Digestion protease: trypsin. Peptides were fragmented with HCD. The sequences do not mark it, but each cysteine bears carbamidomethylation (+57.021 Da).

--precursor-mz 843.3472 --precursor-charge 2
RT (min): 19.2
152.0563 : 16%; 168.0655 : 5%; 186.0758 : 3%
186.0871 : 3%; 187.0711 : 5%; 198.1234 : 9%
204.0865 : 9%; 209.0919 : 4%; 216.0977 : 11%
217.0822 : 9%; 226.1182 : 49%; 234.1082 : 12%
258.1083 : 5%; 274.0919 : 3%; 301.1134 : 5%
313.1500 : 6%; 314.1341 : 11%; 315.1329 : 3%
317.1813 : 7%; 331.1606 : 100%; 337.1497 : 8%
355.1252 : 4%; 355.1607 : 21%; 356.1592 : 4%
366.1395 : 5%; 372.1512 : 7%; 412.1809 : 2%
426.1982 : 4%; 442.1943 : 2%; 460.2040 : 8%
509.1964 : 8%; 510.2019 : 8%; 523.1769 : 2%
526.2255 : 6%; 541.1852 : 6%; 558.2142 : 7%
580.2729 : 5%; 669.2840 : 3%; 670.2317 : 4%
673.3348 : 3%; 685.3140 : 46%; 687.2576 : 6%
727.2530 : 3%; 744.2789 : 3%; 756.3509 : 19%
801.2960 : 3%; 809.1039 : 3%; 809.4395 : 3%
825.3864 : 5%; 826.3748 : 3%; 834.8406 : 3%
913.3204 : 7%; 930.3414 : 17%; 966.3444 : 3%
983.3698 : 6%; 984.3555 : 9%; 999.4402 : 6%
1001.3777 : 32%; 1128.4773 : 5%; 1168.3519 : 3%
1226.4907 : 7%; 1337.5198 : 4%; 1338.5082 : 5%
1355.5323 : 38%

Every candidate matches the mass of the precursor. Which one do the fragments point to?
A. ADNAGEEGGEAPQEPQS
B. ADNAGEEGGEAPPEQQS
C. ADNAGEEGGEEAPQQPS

It is A, ADNAGEEGGEAPQEPQS. Matches among the b and y ions: 18 for A, 14 for B and 13 for C.

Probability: 99%
Peak identities: 186.0871 int NA, 187.0711 b2, 198.1234 int PQ-CO, 216.0977 y2-H2O, 217.0822 y2-NH3, 226.1182 int PQ, 234.1082 y2, 258.1083 int QE, 301.1134 b3, 313.1500 y3-H2O, 314.1341 y3-NH3, 331.1606 y3, 337.1497 int PQE-H2O, 355.1252 b4-NH3, 355.1607 int PQE, 372.1512 b4, 426.1982 int EAPQ, 442.1943 y4-H2O, 460.2040 y4, 541.1852 b6-NH3, 558.2142 b6, 580.2729 int PQEPQ, 670.2317 b7-NH3, 685.3140 y6, 687.2576 b7, 727.2530 b8-NH3, 744.2789 b8, 756.3509 y7, 801.2960 b9, 834.8406 parent-NH3(2+), 913.3204 b10-NH3, 930.3414 b10, 983.3698 b11-H2O, 984.3555 b11-NH3, 999.4402 y10, 1001.3777 b11, 1128.4773 y11, 1226.4907 b13, 1337.5198 b14-H2O, 1338.5082 b14-NH3, 1355.5323 b14